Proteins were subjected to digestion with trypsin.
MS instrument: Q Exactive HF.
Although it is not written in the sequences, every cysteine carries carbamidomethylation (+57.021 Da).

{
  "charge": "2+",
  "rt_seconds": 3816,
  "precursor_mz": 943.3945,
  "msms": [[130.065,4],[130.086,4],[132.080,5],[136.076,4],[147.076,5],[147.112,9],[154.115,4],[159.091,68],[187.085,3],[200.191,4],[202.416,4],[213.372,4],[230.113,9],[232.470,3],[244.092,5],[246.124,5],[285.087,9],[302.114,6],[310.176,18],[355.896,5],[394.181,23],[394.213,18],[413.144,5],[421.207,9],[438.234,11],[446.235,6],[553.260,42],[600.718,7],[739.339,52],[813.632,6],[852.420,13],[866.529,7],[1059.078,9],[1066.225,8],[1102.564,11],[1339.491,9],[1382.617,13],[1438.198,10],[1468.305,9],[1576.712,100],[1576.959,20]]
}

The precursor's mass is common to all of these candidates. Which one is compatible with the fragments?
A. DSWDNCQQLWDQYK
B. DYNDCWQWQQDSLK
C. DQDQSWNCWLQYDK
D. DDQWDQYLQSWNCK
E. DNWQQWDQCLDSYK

Which one? A, DSWDNCQQLWDQYK. How many b and y ions match? 7 for A, 1 for B, 4 for C, 1 for D and 2 for E.

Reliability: confident, 98%
Fragment annotation: 130.086 is y1-NH3 | 136.076 is imm(Y) | 147.112 is y1 | 159.091 is imm(W) | 244.092 is internal-DQ | 302.114 is internal-WD | 310.176 is y2 | 421.207 is y3-NH3 | 438.234 is y3 | 553.260 is y4 | 739.339 is y5 | 852.420 is y6 | 1382.617 is y10